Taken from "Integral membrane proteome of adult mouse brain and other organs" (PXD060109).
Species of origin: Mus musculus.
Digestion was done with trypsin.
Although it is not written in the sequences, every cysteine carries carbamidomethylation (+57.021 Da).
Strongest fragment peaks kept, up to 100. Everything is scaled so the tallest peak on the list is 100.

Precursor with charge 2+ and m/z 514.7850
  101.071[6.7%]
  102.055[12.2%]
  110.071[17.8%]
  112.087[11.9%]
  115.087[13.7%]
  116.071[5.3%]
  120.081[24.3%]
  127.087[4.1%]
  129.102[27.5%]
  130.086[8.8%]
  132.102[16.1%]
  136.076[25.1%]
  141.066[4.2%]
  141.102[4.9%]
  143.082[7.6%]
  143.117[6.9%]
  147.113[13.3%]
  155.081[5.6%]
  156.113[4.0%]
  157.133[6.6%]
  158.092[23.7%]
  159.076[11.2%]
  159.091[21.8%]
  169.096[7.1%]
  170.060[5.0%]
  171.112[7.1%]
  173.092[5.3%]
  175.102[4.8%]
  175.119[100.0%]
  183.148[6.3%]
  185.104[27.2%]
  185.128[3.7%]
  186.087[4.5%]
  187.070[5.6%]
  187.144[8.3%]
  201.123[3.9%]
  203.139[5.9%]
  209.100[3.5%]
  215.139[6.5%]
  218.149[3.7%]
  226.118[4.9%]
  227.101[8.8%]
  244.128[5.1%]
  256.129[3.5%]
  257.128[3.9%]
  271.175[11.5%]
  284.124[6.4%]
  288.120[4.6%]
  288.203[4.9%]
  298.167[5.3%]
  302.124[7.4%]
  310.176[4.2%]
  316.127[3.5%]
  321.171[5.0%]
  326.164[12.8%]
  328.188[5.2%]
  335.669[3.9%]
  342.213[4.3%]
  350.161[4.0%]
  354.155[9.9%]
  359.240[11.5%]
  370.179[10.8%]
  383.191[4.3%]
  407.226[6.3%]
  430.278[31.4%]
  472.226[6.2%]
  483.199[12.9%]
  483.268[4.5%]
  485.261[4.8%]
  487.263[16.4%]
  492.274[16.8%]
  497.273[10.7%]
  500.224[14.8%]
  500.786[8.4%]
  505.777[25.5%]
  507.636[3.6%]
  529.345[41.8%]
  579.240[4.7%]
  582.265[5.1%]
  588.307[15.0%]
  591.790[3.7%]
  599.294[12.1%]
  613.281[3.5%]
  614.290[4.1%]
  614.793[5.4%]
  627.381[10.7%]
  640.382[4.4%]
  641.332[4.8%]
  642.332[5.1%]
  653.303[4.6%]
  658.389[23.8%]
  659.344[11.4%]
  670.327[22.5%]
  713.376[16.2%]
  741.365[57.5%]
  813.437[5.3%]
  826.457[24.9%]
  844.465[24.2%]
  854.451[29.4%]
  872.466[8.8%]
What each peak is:
- 102.055: Imm-E
- 112.087: Imm-R-NH3
- 115.087: internal-AA-CO
- 143.082: internal-AA
- 143.117: internal-VA-CO
- 157.133: internal-AL-CO
- 158.092: y1-NH3+
- 159.091: Imm-W
- 171.112: internal-VA
- 175.119: y1+
- 185.104: b1+
- 185.128: internal-AL
- 271.175: y2-NH3+
- 288.203: y2+
- 316.127: internal-WE
- 335.669: b5++
- 342.213: y3-NH3+
- 354.155: b2-NH3+
- 359.240: y3+
- 430.278: y4+
- 472.226: a3+
- 483.199: b3-NH3+
- 500.224: b3+
- 505.777: precursor-H2O++
- 529.345: y5+
- 582.265: b4-NH3+
- 599.294: b4+
- 640.382: y6-H2O+
- 642.332: a5+
- 653.303: b5-NH3+
- 658.389: y6+
- 670.327: b5+
- 713.376: a6+
- 741.365: b6+
- 826.457: y7-H2O+
- 844.465: y7+
- 854.451: b7+
Peptide call: [+27.9949]-RWEVAALR (fairly high)
Formula: C46H73N15O12 | Theoretical neutral mass: 1027.5563 Da | Species: Mus musculus | Observed mass: 1027.555 Da